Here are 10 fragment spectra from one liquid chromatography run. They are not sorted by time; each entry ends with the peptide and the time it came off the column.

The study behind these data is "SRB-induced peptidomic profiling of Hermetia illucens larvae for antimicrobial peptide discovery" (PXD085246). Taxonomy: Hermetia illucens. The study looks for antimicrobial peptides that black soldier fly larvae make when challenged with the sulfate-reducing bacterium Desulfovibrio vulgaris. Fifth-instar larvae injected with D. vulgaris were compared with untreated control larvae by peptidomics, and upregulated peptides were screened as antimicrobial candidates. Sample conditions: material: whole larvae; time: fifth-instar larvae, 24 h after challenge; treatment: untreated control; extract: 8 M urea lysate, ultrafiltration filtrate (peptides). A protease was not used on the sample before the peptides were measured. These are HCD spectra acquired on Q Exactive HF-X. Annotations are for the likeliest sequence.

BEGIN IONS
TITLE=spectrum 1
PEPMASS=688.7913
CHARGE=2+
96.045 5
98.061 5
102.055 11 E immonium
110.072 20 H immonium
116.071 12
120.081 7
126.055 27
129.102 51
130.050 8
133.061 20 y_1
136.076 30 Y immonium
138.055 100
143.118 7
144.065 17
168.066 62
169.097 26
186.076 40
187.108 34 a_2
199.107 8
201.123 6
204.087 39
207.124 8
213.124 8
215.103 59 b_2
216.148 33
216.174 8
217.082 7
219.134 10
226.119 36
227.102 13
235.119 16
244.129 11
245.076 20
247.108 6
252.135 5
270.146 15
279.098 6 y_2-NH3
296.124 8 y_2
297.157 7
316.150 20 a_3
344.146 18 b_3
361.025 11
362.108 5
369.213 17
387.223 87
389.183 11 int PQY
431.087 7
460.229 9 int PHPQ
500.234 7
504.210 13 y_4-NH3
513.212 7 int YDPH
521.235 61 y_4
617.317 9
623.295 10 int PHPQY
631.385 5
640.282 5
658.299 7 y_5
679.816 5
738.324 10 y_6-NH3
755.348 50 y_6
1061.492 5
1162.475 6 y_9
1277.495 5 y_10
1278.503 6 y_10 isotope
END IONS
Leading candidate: VDEYDPHPQYN [secure]
Retention time: 23.2 min

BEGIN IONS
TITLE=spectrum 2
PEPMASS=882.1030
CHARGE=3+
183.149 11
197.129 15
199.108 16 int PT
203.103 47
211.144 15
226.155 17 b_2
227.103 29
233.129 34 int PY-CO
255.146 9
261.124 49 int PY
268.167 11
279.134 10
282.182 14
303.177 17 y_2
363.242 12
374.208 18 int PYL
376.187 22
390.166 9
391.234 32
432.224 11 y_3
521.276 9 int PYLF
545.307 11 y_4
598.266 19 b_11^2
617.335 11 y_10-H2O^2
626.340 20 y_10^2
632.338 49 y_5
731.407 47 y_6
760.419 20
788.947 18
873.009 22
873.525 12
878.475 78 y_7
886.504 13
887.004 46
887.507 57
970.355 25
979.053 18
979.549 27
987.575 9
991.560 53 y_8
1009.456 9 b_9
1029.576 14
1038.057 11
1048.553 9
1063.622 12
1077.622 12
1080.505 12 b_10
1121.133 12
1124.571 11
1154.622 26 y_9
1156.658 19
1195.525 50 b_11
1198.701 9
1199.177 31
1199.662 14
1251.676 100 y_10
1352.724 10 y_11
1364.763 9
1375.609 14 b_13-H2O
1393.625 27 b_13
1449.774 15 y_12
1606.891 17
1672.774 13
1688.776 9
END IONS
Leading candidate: PKPQAQDEDADPTPYLFVSLEQR [secure]
Retention time: 65.0 min

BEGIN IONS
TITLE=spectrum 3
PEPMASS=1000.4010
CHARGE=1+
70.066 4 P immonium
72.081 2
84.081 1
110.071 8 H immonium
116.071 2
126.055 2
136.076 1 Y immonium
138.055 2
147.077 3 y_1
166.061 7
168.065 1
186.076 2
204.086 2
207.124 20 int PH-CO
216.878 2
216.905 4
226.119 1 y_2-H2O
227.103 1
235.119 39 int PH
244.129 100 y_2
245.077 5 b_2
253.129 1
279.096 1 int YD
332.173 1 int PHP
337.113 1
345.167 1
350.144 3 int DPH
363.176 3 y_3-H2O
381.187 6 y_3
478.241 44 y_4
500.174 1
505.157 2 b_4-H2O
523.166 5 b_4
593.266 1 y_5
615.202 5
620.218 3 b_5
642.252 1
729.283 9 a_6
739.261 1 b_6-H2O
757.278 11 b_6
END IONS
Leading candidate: DEYDPHPQ [secure]
Retention time: 12.9 min

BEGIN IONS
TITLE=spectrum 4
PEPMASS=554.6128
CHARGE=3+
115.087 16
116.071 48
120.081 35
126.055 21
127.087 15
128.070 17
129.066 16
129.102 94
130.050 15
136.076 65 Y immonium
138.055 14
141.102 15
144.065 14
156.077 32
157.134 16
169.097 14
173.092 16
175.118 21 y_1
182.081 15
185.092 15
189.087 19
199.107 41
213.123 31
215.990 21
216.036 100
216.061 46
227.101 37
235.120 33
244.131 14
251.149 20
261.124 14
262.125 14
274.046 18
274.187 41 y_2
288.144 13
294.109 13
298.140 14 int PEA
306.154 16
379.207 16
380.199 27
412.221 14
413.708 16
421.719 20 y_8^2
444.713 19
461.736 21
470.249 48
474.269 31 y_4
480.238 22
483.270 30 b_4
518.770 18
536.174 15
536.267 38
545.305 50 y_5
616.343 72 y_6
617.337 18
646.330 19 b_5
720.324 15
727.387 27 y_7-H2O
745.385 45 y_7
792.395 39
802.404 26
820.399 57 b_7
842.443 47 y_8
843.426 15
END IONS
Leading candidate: RPTQYSSPEAAAEVR [secure]
Retention time: 20.0 min

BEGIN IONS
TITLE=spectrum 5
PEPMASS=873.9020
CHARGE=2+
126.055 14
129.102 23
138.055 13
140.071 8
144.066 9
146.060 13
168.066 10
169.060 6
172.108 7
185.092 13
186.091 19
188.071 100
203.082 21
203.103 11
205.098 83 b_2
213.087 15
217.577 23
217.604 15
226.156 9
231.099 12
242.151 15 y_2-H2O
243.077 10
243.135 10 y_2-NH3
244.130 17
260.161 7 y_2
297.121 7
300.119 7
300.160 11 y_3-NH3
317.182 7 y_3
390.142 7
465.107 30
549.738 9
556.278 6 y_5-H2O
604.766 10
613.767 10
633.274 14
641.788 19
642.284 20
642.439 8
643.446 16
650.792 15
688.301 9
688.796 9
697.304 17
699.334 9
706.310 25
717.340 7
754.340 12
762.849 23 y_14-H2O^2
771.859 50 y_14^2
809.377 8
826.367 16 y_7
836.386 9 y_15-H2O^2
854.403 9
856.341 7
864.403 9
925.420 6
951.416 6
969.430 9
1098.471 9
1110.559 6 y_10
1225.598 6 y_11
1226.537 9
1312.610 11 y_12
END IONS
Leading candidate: GFETSDGKVHDEQGQL [secure]
Retention time: 11.4 min

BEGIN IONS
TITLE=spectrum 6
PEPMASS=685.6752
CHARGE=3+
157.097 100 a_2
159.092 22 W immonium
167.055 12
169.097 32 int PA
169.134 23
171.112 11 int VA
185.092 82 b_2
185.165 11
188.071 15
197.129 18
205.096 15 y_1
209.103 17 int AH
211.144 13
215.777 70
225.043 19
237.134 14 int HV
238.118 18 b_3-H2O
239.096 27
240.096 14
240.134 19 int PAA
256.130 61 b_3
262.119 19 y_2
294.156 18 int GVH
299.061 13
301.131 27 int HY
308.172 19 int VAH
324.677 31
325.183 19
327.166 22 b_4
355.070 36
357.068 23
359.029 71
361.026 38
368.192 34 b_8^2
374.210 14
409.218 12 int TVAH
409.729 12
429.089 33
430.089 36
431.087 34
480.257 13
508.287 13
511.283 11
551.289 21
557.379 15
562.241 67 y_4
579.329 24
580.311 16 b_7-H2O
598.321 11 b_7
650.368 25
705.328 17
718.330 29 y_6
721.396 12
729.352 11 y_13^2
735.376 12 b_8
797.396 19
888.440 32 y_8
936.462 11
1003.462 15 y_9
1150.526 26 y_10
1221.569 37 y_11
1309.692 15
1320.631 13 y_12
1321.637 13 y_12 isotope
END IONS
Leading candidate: SPAATVAHVAFDGLGVHYGW [secure]
Retention time: 68.6 min

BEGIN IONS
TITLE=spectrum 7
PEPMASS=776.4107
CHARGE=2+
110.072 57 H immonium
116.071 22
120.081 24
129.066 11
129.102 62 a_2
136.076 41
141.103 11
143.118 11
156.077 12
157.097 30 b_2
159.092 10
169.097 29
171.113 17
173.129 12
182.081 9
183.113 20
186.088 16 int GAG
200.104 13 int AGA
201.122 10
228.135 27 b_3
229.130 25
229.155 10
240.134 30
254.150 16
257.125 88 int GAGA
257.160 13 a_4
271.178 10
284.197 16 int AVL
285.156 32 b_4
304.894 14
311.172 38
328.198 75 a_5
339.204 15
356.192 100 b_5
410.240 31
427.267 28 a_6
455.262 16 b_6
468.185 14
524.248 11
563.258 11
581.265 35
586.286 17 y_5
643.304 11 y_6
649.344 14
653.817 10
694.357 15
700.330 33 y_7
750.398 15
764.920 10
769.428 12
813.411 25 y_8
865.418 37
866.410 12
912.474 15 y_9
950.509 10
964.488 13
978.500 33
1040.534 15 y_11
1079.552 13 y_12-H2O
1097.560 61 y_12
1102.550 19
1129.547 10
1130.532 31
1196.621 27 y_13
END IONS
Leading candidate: VGAGAVGGAVLGGHTDIT [secure]
Retention time: 48.6 min

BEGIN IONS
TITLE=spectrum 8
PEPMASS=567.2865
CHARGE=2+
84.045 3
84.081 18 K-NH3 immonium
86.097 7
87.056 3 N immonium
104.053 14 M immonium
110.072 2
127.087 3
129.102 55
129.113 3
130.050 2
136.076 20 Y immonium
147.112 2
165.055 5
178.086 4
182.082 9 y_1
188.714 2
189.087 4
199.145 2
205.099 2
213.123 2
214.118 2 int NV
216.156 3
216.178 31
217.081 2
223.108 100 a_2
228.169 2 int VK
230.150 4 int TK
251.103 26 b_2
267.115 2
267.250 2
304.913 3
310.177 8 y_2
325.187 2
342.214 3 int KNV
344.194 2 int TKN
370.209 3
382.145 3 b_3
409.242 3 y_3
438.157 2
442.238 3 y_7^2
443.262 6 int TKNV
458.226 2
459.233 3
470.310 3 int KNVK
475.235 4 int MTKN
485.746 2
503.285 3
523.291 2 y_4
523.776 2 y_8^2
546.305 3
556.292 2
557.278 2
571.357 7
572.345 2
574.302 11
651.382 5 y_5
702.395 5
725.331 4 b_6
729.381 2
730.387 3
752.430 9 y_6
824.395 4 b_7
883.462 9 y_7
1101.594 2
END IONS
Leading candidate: SYMTKNVKY [secure]
Retention time: 17.0 min

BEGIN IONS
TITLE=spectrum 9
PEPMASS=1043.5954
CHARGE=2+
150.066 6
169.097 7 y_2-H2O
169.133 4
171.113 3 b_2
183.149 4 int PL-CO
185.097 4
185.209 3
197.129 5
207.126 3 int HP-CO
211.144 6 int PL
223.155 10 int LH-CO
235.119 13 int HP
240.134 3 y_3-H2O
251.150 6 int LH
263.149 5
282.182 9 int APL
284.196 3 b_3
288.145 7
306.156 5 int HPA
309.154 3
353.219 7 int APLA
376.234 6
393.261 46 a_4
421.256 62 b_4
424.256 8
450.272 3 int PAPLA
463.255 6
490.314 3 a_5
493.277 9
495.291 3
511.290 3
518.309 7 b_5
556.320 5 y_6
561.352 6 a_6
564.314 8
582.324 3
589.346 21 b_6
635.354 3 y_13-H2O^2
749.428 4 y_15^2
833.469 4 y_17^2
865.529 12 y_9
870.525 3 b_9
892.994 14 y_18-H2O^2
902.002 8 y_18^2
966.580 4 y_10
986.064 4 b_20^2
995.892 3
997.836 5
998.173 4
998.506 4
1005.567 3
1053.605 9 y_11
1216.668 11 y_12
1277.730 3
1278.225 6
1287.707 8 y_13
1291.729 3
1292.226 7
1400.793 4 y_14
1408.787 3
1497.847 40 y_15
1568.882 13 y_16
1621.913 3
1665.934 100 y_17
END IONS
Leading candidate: GLLHPAPLAYSTPLVAARAAP [secure]
Retention time: 64.8 min

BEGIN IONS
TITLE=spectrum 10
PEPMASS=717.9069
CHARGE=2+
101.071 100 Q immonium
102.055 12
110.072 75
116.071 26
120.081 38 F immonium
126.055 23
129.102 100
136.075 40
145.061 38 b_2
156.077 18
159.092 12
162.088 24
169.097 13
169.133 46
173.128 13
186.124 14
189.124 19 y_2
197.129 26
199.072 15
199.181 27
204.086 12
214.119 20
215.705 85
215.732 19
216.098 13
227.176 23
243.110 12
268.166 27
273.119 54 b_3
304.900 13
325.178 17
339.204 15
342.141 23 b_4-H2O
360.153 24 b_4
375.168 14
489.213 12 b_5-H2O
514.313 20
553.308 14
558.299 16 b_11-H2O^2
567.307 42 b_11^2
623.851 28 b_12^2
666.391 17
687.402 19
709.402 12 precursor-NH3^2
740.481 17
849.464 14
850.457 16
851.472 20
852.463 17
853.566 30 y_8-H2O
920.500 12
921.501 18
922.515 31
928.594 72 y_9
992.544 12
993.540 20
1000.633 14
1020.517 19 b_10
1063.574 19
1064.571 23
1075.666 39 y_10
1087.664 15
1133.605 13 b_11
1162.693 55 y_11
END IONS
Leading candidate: SGQSFGATRKILLG [secure]
Retention time: 39.7 min